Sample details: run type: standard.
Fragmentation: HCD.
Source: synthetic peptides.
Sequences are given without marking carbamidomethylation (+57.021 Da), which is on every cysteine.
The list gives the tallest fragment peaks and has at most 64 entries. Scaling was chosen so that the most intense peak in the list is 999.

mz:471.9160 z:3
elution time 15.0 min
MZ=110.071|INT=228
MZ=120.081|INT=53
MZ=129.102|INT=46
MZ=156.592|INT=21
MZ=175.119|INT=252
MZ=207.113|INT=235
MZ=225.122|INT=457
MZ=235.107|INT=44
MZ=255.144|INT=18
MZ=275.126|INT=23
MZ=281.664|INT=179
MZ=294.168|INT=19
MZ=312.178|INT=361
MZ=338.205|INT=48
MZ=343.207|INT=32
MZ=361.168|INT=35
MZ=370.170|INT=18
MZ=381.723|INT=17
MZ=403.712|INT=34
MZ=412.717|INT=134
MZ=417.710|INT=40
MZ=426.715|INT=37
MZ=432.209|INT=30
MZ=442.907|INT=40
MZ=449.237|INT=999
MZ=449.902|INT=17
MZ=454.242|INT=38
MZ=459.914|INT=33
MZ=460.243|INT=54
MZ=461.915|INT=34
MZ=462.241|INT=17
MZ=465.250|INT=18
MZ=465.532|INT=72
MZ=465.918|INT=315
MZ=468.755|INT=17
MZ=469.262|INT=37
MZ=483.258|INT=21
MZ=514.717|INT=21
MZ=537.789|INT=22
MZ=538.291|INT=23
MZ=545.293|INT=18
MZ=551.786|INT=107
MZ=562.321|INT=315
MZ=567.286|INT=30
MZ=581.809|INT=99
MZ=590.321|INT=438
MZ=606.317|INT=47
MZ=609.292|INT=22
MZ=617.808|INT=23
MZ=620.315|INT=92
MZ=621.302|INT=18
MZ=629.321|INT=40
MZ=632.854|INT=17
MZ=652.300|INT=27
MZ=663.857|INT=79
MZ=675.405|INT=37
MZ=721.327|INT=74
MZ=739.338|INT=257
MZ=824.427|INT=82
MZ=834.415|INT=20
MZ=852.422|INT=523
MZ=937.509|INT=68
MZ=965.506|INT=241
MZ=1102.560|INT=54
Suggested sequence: SFSRSSSLIHHR, probability 0.99
PTMs: none
Order not fixed by the main ion series: S3-R4
Fragment annotation: 175.119 = y1 +R; 312.178 = y2 +H; 156.592 = y2(2+); 449.237 = y3 +H; 225.122 = y3(2+); 562.321 = y4 +I; 281.664 = y4(2+); 675.405 = y5 +L; 338.205 = y5(2+); 381.723 = y6(2+) +S; 468.755 = y8(2+) +SS; 590.321 = y10(2+) +SR; 663.857 = y11(2+) +F; 442.907 = y11(3+); 235.107 = b2 +SF; 652.300 = b6; 739.338 = b7 +S; 370.170 = b7(2+); 852.422 = b8 +L; 426.715 = b8(2+); 965.506 = b9 +I; 483.258 = b9(2+); 1102.560 = b10 +H; 551.786 = b10(2+); 620.315 = b11(2+) +H; 294.168 = y2-18; 432.209 = y3-17; 545.293 = y4-17; 460.243 = y8-17(2+); 538.291 = y9-17(2+); 581.809 = y10-17(2+); 721.327 = b7-18; 361.168 = b7-18(2+); 834.415 = b8-18; 417.710 = b8-18(2+); 207.113 = a2; 824.427 = a8; 937.509 = a9; 465.918 = p-18(3+); 275.126 = int HH; 110.071 = immonium H; 120.081 = immonium F